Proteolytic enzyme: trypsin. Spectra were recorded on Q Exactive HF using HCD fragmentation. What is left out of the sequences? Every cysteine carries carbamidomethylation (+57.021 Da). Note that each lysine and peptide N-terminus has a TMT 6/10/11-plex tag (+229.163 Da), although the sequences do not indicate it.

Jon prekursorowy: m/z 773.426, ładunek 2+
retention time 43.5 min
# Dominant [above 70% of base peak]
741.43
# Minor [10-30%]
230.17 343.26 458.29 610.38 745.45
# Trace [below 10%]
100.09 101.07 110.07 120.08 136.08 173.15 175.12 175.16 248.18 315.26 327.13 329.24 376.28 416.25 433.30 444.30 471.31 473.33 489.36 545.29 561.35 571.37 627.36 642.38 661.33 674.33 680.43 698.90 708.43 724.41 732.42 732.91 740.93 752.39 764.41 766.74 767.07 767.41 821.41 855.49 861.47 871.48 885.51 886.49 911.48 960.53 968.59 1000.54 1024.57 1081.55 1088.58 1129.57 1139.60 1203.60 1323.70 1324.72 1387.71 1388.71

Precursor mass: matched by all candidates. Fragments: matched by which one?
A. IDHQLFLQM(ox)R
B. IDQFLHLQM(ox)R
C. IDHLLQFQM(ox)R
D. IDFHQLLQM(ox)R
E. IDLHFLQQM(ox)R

Best fit: E

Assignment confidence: high
What each peak is:
741.43	prec-CH4SO++
230.17	tag ion
458.29	b2
343.26	b1
175.12	y1
110.07	imm. H
315.26	a1
1024.57	y8-CH4SO
1139.60	y9-CH4SO
764.41	prec-H2O++
708.43	b4
571.37	b3
120.08	imm. F
855.49	b5
1203.60	y9
680.43	a4
674.33	y5-NH3
968.59	b6
821.41	y6-NH3
1088.58	y8
101.07	imm. Q
627.36	y5-CH4SO